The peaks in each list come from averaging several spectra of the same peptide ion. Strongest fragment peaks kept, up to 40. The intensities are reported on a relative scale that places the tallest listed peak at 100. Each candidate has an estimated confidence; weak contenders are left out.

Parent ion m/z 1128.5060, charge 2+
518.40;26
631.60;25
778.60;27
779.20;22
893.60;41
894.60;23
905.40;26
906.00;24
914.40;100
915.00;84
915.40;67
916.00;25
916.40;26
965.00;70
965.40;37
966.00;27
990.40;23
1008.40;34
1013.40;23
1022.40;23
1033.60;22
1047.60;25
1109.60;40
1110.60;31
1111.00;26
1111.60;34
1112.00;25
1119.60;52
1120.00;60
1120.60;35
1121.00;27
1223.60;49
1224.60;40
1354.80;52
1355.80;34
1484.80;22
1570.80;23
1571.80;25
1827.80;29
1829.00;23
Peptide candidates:
1. IVDTPC[Carbamidomethyl]SEMNTDDFLEEIK - 0.99
PTMs: carbamidomethylation on C6 | Elemental formula: C95H150N22O37S2 | Theoretical neutral mass: 2254.9974 Da | Intensity explained: 56% | Bond coverage: 12 of 18 | Residues whose order the peaks leave open: I1-V2, P5-C6, S7-E8, E16-K19
Annotation: 518.40 (y4); 631.60 (y5); 778.60 (y6); 893.60 (y7); 1008.40 (y8); 1109.60 (y9); 1223.60 (y10); 1354.80 (y11); 1570.80 (y13); 1827.80 (y15); 914.40 (y15(2+)); 965.00 (y16(2+)); 1022.40 (y17(2+)); 1033.60 (b9); 1120.00 (p-H2O(2+)); 894.60 (y7 M+1); 1110.60 (y9 M+1); 1224.60 (y10 M+1); 1355.80 (y11 M+1); 1571.80 (y13 M+1); 1829.00 (y15 M+1)

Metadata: Organism of origin: Danio rerio. These are CID spectra. The fragment scans are low resolution (about ±0.5 m/z).